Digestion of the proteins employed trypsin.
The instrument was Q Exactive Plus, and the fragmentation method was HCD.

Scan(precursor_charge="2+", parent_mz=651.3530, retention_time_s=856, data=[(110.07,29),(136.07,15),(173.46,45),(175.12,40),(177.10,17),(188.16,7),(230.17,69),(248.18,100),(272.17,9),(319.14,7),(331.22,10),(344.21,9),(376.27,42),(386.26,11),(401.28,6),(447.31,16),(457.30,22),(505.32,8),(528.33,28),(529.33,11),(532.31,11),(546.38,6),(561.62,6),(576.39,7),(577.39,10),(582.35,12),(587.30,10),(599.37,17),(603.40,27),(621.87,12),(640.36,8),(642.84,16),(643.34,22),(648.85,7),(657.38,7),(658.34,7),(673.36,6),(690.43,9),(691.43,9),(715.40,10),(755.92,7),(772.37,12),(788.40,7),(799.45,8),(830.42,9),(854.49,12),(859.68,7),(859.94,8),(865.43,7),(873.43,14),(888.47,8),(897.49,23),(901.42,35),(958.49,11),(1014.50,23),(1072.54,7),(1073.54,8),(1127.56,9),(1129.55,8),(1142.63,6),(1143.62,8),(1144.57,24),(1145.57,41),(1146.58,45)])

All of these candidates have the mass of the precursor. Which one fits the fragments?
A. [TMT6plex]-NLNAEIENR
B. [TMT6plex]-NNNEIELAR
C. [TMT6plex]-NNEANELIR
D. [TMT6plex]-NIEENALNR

Option C: [TMT6plex]-NNEANELIR. b and y ions matched to peaks: 4 for A, 3 for B, 10 for C and 4 for D.

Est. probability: 99%
Peak identities: y1 at 175.12; intact tag at 230.17; b1 at 344.21; y3 at 401.28; b3 at 587.30; parent-NH3^2+ at 642.84; parent-NH3^2+ M+1 at 643.34; b4 at 658.34; y6 at 715.40; b5 at 772.37; b6 at 901.42; y8 at 958.49; b7 at 1014.50